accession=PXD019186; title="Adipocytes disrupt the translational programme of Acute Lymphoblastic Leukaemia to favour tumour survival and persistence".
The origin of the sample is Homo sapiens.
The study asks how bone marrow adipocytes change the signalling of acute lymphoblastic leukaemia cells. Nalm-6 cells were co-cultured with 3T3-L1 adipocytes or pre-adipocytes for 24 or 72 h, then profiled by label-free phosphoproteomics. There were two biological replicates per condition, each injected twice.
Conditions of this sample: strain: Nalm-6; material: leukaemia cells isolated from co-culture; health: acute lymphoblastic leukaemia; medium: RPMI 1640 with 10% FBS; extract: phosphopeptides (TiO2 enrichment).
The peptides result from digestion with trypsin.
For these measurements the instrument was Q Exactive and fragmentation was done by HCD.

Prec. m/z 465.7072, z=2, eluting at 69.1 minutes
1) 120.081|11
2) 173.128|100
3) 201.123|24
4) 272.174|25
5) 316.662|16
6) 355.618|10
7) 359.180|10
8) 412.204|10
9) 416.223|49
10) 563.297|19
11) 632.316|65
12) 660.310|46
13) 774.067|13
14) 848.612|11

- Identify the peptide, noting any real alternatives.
  SLS(+79.97)FSGPR
Chance of being right: 0.99

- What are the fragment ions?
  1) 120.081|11 F immonium
2) 173.128|100 a2
3) 201.123|24 b2
4) 272.174|25 y2
5) 316.662|16 y6-H3PO4++
6) 355.618|10 ?
7) 359.180|10 ?
8) 412.204|10 ?
9) 416.223|49 y4
10) 563.297|19 y5
11) 632.316|65 y6-H3PO4
12) 660.310|46 ?
13) 774.067|13 ?
14) 848.612|11 ?